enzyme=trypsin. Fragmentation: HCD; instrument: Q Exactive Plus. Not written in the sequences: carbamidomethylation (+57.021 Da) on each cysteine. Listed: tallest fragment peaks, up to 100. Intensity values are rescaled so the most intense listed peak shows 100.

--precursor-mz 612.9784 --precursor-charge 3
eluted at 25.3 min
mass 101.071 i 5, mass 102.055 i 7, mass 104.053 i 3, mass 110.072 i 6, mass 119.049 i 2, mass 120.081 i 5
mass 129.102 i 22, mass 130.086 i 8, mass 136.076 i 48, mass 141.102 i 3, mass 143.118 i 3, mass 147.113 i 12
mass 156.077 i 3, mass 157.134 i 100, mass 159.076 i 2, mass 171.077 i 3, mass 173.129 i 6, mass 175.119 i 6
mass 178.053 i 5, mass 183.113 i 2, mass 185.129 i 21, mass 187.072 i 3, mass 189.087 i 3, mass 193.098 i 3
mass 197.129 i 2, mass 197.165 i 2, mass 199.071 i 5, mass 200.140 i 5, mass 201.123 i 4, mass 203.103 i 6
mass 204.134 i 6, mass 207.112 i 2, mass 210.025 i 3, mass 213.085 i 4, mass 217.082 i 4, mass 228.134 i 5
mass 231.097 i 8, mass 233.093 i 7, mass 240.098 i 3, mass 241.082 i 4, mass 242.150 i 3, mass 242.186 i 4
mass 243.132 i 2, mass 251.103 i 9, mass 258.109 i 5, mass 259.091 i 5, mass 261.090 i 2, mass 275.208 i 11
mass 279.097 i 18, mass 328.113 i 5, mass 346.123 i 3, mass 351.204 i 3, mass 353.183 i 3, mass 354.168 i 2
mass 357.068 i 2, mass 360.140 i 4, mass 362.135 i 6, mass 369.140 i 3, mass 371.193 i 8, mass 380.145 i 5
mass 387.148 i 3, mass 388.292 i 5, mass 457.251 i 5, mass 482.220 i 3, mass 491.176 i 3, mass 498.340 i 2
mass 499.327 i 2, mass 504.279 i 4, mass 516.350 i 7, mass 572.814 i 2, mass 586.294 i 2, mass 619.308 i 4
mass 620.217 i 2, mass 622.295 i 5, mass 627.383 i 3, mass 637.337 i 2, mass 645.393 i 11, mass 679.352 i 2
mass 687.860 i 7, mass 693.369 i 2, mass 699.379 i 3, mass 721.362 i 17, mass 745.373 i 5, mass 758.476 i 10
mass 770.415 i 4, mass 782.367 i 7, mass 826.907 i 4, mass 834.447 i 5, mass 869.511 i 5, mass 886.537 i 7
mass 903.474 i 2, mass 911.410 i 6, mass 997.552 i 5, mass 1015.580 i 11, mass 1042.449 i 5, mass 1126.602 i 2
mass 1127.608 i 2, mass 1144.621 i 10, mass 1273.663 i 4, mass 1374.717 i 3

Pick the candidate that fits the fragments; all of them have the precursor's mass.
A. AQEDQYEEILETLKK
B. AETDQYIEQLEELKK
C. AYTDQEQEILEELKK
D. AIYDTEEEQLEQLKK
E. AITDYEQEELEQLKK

The peptide is AIYDTEEEQLEQLKK (D). Ion matches (b and y): 3 for A, 3 for B, 3 for C, 17 for D and 12 for E.

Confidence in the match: 0.99
Interpreted peaks: 101.071 imm Q; 102.055 imm E; 129.102 y1-H2O; 130.086 y1-NH3; 136.076 imm Y; 147.113 y1; 157.134 a2; 185.129 b2; 189.087 int. DT-CO; 199.071 int. DT-H2O; 203.103 int. TE-CO; 213.085 int. TE-H2O; 217.082 int. DT; 231.097 int. TE; 240.098 int. EQ-H2O; 241.082 int. EE-H2O; 242.150 int. QL; 242.186 int. LK; 243.132 int. LE; 251.103 int. YD-CO; 258.109 int. EQ; 259.091 int. EE; 275.208 y2; 279.097 int. YD; 328.113 int. DTE-H2O; 346.123 int. DTE; 353.183 int. EQL-H2O; 360.140 int. TEE; 362.135 int. YDT-H2O; 369.140 int. EEQ-H2O; 371.193 int. EQL; 380.145 int. YDT; 387.148 int. EEQ; 388.292 y3; 498.340 y4-H2O; 499.327 y4-NH3; 516.350 y4; 572.814 y9 2+; 627.383 y5-H2O; 637.337 y10 2+; 645.393 y5; 679.352 y11-NH3 2+; 687.860 y11 2+; 745.373 y12 2+; 758.476 y6; 826.907 y13 2+; 869.511 y7-NH3; 886.537 y7; 1015.580 y8; 1126.602 y9-H2O; 1127.608 y9-H2O isotope; 1144.621 y9; 1273.663 y10; 1374.717 y11